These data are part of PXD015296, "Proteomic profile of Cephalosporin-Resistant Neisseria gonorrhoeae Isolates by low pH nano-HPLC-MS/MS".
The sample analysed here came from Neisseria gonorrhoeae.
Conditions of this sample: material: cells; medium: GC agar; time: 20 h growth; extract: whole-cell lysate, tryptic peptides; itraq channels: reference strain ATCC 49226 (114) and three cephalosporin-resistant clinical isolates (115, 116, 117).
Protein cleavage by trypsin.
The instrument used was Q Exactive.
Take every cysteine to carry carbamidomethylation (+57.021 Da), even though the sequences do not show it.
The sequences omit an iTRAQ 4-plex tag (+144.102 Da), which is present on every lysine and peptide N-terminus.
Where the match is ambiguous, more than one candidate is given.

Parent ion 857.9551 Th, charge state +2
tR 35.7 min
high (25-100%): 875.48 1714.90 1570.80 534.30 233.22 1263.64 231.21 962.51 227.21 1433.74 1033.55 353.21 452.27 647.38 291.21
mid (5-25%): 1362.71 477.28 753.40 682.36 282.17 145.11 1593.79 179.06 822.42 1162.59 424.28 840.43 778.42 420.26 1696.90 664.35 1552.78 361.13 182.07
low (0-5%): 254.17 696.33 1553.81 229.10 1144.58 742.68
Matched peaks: 145.11 tag ion, 229.10 int. PM, 254.17 a1, 282.17 b1, 291.21 y1, 353.21 b2, 420.26 y2, 424.28 a3, 452.27 b3, 477.28 y3, 534.30 y4, 647.38 y5, 664.35 b5-H2O, 682.36 b5, 753.40 b6, 778.42 y6, 822.42 b7-H2O, 840.43 b7, 875.48 y7, 962.51 y8, 1033.55 y9, 1144.58 y10-H2O, 1162.59 y10, 1263.64 y11, 1362.71 y12, 1433.74 y13, 1714.90 p
Candidate peptides: {"HAVTEASPMLGGEK": "99%"}
Molecular formula: C68[13C]6H123N19[15N]2O23S
Precursor mass error: -0.4 ppm
Share of listed intensity explained: 73%
Cleavages seen: 13 of 13
Observed mass: 1713.896 Da
Order not shown by the fragments: none